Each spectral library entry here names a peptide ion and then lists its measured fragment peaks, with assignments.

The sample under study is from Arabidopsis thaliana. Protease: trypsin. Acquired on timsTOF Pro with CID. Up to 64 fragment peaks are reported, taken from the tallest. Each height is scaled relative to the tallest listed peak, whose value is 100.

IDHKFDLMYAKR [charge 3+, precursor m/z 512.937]
253.097 8 internal DH
294.130 10
314.641 14
331.182 10
341.665 10
374.251 13 y3
379.701 13
383.211 11
391.193 10
394.247 10
412.145 7
413.213 8
426.231 9 b7-H2O^2+
435.240 8 b7^2+
437.719 10
453.754 9
454.231 8
469.577 12
475.248 30 y11^3+
475.262 10
478.263 9
494.260 13
504.240 7
506.941 8 p-H2O^3+
507.274 9 p-NH3^3+
521.258 11
529.273 10
537.323 100 y4
538.339 14
577.303 14
586.313 10
586.328 10 y9^2+
605.332 7
626.276 7
643.286 7
644.291 15
646.843 22
646.861 9
651.817 10
654.859 14 y10^2+
668.367 87 y5
684.367 11
721.353 8
738.359 14 b6-H2O
756.379 33 b6
761.394 9
781.450 16 y6
782.491 7
841.440 9
853.447 12
869.454 18 b7
879.467 9 y7-NH3
888.408 9
896.448 7
896.480 13 y7
1000.479 9
1032.548 9
1043.552 53 y8
1134.628 7
1171.644 11 y9
1172.676 10
1173.647 10
1423.725 61 y11
1536.818 33 p
Estimated confidence: very strong